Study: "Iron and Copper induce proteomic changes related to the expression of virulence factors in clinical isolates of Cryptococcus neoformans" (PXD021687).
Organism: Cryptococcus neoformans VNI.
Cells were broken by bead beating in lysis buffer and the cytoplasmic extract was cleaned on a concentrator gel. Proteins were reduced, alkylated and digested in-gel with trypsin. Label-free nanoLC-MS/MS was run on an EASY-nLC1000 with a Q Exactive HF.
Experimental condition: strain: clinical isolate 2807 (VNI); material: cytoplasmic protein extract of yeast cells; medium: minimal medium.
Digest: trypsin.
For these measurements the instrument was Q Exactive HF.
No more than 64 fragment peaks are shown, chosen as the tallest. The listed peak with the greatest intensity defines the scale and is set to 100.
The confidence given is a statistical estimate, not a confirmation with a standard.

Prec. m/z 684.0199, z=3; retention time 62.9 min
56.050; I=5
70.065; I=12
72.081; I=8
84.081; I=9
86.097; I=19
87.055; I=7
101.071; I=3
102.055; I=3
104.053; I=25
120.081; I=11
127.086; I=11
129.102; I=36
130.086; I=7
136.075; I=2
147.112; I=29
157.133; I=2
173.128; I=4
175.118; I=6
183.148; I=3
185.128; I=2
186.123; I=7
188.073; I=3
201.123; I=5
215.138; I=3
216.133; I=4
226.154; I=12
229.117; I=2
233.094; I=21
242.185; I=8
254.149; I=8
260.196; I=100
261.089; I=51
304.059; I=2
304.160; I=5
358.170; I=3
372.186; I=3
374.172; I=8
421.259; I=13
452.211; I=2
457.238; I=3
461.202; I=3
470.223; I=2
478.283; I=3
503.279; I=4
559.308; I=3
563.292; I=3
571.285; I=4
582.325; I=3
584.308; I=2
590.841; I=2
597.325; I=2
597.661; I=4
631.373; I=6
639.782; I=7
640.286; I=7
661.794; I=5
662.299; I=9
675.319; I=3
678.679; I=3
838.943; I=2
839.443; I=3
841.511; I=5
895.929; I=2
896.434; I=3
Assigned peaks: 70.065 imm. P, 84.081 imm. K-NH3, 86.097 imm. L/I, 87.055 imm. N, 101.071 imm. Q, 102.055 imm. E, 104.053 imm. M, 120.081 imm. F, 129.102 y1-H2O, 130.086 y1-NH3, 147.112 y1, 173.128 IS-CO internal, 201.123 IS internal, 216.133 SK internal, 229.117 DI internal, 233.094 a2, 242.185 y2-H2O, 260.196 y2, 261.089 b2, 372.186 KQD internal, 374.172 b3, 421.259 y7++, 461.202 b4, 478.283 y8++, 503.279 y4, 571.285 b5-H2O, 582.325 PIKQD internal, 597.325 y15+++, 597.661 y15+++ 13C, 631.373 y5, 838.943 y14++, 839.443 y14++ 13C, 841.511 y7, 895.929 b15++, 896.434 b15++ 13C
Hits:
- MEISKEETFNPIKQDIK: near certain, 99%
PTMs: none; Elemental formula: C90H148N22O30S; Theoretical neutral mass: 2049.0452 Da; Backbone bonds with an ion: 9 of 16; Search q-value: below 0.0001; Protein: Inorganic pyrophosphatase (CNAG_02545, J9VM09); Measured neutral mass: 2049.038 Da